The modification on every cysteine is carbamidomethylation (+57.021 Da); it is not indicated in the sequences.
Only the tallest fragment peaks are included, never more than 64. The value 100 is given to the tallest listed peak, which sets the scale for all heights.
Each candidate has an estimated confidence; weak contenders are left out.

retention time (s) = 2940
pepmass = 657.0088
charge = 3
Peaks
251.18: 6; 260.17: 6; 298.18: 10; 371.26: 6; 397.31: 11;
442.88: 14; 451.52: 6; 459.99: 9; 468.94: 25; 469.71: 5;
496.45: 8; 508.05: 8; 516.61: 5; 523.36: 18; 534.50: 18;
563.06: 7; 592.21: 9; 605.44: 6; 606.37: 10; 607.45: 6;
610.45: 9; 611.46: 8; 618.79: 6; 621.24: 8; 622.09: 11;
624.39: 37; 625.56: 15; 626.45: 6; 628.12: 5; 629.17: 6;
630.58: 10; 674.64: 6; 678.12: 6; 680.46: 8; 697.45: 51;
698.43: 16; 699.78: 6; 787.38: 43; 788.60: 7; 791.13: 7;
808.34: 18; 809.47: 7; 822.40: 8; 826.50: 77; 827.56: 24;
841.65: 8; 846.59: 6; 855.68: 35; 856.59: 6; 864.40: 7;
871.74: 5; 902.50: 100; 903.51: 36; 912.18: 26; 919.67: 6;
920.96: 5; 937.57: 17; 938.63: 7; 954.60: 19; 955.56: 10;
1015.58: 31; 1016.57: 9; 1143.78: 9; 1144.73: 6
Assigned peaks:
260.17,y2
397.31,y3
496.45,y4
610.45,y5
697.45,y6
826.50,y7
954.60,y8
534.50,y9++
592.21,y10++
298.18,b2
523.36,b4
624.39,b5
902.50,b7
1015.58,b8
855.68,b14++
912.18,b15++
468.94,y8-H2O++
606.37,b5-H2O
787.38,b6 or b13++
625.56,b5 isotope
698.43,y6 isotope
827.56,y7 isotope
903.51,b7 isotope
955.56,y8 isotope
1016.57,b8 isotope
Match: (+27.99)-LRPQTYDLQESNVHLK 0.85
Modifications: formylation on the N-terminus | Formula: C86H137N25O28 | Monoisotopic mass: 1968.0065 Da | Share of listed intensity explained: 69% | Bond coverage: 13 of 15 | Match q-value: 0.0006 | Observed mass: 1968.005 Da

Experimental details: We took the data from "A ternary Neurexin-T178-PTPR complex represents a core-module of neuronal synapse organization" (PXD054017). Species listed for the study: Mus musculus and Rattus norvegicus. Sample details: material: brain membrane fraction; treatment: affinity purification with anti-RTN4R; method: Orbitrap Elite, CID top10. The protease here was trypsin. Fragment masses are of low resolution, good to about 0.5 m/z.